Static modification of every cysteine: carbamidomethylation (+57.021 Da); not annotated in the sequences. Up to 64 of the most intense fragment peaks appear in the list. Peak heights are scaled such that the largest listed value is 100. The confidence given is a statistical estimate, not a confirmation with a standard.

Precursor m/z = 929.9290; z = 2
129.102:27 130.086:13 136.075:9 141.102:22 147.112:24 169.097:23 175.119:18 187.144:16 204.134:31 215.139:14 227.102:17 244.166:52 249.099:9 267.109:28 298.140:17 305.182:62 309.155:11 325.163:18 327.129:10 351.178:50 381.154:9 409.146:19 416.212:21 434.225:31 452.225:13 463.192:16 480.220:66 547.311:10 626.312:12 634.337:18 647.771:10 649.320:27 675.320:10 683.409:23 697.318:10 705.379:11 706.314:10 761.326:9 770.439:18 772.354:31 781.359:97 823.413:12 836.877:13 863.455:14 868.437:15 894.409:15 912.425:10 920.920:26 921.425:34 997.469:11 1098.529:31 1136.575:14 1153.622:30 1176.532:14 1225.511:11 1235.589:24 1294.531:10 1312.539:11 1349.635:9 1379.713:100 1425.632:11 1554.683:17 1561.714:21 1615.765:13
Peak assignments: 129.10 is y1-H2O+ | 130.09 is y1-NH3+ | 136.08 is imm. Y | 141.10 is a2+ | 147.11 is y1+ | 169.10 is b2+ | 204.13 is y2+ | 227.10 is int(PE) | 298.14 is b3+ | 305.18 is y3+ | 327.13 is int(PN(deam)N) | 416.21 is y4-H2O+ | 434.23 is y4+ | 547.31 is y5+ | 634.34 is y6+ | 647.77 is b12-H2O++ | 675.32 is y12++ | 705.38 is y7+ | 761.33 is b7+ | 772.35 is y14-H2O++ | 781.36 is y14++ | 836.88 is y15-H2O++ | 868.44 is y8+ | 894.41 is y16++ | 920.92 is precursor-H2O++ | 921.43 is precursor-H2O++ isotope | 1098.53 is y10+ | 1225.51 is b11+ | 1235.59 is y11+ | 1294.53 is b12-H2O+ | 1312.54 is b12+ | 1349.64 is y12+ | 1425.63 is b13+ | 1554.68 is b14+ | 1561.71 is y14+
Top hit: APEPN(deam)NHTEYASIETGK
ID confidence: fairly confident
Mass error: +2.9 ppm
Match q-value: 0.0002

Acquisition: The sample was obtained from Mus musculus. Recorded for this sample: genotype: wild type. Proteins were subjected to digestion with trypsin. Instrument: Q Exactive Plus, HCD.